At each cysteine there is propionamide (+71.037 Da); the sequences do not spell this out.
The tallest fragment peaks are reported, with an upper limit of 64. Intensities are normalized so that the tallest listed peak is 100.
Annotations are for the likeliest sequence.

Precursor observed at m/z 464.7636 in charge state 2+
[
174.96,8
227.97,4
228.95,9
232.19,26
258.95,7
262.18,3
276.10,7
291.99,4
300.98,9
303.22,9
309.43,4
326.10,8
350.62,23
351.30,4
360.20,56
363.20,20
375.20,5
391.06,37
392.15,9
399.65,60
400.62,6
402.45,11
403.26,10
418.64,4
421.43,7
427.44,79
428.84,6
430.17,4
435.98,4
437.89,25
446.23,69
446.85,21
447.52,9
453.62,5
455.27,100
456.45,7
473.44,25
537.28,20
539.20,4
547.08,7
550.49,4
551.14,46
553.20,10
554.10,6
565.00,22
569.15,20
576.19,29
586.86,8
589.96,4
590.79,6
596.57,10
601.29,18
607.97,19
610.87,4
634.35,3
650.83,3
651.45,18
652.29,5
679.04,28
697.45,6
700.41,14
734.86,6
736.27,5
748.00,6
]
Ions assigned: 232.19 y2 +GR; 303.22 y3 +A; 360.20 y4 +G; 601.29 y6 +QL; 700.41 y7 +V; 350.62 y7++; 697.45 b7
Proposed sequence: EVVQLGAGR
Confidence in the match: 99%
Next best: none in contention
Modified residues: none
Theoretical neutral mass: 927.5138 Da
Error: -1.2 ppm
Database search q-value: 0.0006
Residues whose order the peaks leave open: E1-V2, Q4-L5, G8-R9

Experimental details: The sample comes from Desulfovibrio falkowii. Recorded for this sample: strain: G11 (DSM 7057); material: cells; medium: heterotrophic (acetate/H2/CO2/sulphate); time: late exponential phase. The digest was prepared with trypsin. Instrument used: LTQ Orbitrap. Fragmentation used: CID. Fragments were measured at unit resolution, so match them within 0.5 m/z.